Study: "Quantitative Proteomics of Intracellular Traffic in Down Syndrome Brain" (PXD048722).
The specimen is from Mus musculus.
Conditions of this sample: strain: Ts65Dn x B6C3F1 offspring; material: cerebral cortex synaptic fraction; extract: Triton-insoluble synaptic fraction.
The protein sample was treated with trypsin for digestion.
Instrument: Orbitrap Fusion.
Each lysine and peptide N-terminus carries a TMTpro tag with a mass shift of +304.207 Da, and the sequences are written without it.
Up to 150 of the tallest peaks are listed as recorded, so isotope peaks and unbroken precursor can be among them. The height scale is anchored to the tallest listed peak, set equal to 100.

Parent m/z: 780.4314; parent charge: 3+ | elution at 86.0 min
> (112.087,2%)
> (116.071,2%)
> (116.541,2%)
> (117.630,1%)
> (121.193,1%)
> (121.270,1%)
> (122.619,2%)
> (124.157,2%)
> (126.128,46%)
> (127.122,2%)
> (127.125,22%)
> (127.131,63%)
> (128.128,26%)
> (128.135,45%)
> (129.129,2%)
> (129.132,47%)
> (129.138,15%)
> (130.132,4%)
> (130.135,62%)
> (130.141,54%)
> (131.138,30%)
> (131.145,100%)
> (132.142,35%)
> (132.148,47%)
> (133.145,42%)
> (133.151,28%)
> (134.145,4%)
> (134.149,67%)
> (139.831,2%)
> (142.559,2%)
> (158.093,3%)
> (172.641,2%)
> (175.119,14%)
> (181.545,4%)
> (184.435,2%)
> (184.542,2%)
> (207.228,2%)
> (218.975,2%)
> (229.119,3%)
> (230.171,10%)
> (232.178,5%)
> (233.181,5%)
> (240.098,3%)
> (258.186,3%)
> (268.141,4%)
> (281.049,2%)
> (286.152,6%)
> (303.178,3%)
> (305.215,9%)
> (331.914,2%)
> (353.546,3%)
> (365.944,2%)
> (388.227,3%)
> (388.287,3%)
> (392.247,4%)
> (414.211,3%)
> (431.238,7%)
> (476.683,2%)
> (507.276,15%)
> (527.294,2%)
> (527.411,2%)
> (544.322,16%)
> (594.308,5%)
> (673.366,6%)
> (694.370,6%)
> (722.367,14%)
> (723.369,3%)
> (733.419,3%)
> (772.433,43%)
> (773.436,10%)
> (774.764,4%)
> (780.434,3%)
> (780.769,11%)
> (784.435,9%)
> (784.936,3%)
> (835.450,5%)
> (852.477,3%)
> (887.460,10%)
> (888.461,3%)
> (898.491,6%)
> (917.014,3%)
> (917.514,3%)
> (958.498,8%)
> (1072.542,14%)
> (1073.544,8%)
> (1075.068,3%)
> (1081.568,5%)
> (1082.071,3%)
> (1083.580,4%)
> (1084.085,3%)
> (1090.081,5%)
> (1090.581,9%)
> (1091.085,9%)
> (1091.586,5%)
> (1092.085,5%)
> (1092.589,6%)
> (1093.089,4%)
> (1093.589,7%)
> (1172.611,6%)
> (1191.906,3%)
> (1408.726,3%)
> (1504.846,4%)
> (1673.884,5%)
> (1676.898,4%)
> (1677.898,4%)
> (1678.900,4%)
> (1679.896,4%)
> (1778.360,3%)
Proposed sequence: SDSQLKNADVELQQR
Confidence: almost certain
Chemical formula: C86[13C]14H169N25[15N]4O34
Theoretical neutral mass: 2338.2738 Da
Explained intensity: 84%
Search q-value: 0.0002
Precursor neutral mass: 2338.272 Da
Explained peaks: tag reporter 131.145, tag reporter 134.149, tag reporter 127.131, tag reporter 130.135, tag reporter 130.141, tag reporter 129.132, tag reporter 132.148, tag reporter 126.128, tag reporter 128.135, y6+ 772.433, tag reporter 133.145, tag reporter 132.142, tag reporter 131.138, tag reporter 133.151, tag reporter 128.128, tag reporter 127.125, y4+ 544.322, tag reporter 129.138, b2+ 507.276, b4+ 722.367, y9+ 1072.542, y1+ 175.119, y7+ 887.460, y6+ 13C 773.436, b9++ 784.435, tag ion 305.215, y9+ 13C 1073.544, y8+ 958.498, y3+ 431.238, a4+ 694.370, b11++ 898.491, y2-NH3+ 286.152, y5+ 673.366, b5+ 835.450, b3+ 594.308, tag reporter 130.132, y10+ 1504.846, tag reporter 134.145, p-NH3+++ 774.764, b1+ 392.247, internal VE 229.119, b4+ 13C 723.369, y2+ 303.178, y13++ 917.014, internal KNAD 733.419, y3-NH3+ 414.211, y13++ 13C 917.514, y7+ 13C 888.461, y1-NH3+ 158.093, b9++ 13C 784.936, p+++ 780.434, y4-NH3+ 527.294, tag reporter 129.129, tag reporter 127.122, imm R-NH3 112.087